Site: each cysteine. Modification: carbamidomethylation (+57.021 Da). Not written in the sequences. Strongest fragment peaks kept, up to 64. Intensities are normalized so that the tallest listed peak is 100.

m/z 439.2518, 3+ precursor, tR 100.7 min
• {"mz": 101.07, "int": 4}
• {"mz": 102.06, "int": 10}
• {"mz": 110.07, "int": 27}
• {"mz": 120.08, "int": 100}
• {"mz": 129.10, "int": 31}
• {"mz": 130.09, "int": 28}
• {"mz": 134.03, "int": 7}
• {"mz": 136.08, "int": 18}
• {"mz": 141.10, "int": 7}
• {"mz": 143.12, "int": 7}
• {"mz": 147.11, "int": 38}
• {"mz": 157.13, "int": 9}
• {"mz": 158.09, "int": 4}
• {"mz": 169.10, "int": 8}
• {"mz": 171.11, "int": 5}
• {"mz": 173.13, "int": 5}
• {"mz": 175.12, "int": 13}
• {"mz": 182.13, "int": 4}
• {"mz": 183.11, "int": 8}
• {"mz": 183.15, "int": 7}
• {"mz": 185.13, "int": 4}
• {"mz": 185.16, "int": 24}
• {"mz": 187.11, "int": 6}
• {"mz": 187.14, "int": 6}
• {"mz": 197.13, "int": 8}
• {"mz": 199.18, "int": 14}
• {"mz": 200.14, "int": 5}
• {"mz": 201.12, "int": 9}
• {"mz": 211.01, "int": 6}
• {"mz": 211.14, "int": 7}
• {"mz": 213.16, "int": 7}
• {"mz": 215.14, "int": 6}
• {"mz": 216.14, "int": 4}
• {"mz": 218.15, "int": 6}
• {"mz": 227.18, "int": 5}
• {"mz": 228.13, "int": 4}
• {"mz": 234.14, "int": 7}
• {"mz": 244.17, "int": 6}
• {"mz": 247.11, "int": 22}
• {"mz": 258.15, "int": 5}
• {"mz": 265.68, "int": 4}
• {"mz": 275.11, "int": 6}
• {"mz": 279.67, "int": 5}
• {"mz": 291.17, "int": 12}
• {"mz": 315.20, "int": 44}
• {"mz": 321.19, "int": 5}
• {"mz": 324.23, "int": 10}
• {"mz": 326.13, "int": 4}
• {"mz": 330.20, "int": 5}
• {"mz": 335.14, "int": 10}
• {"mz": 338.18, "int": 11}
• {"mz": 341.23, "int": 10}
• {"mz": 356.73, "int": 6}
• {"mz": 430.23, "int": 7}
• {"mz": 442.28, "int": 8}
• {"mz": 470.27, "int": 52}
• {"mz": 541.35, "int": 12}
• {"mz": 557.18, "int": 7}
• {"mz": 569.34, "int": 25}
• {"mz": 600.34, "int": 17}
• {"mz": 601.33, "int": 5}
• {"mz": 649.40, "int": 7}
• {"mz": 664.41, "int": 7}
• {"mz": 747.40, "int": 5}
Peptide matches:
* RALEVFGLDPAK | 99%
Theoretical neutral mass: 1314.7296 Da | Mass error: +3.0 ppm | Intensity explained: 57% | Bonds covered: 8 of 11 | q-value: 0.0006 | Protein match: Serine hydroxymethyltransferase (mel-32, P50432) | Residues: 125-136 | Species: Caenorhabditis elegans | Order taken from the database: R1-L3, G7-L8
Peak labels: 120.08 Imm-F, 470.27 b4, 315.20 y3, 147.11 y1, 129.10 y1-H2O, 130.09 y1-NH3, 569.34 b5, 600.34 y6, 541.35 a5, 341.23 b3, 102.06 Imm-E, 157.13 internal-AL-CO, 201.12 y2-NH3, 442.28 a4, 169.10 internal-PA, 141.10 internal-PA-CO, 143.12 internal-GL-CO, 430.23 y4, 218.15 y2, 747.40 y7, 200.14 y2-H2O, 171.11 internal-GL, 185.13 internal-AL

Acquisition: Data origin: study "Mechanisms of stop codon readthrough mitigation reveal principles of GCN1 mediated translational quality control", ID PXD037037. The study's record names Caenorhabditis elegans and Homo sapiens. Proteolytic enzyme: trypsin. Instrument = Q Exactive HF; fragmentation = HCD.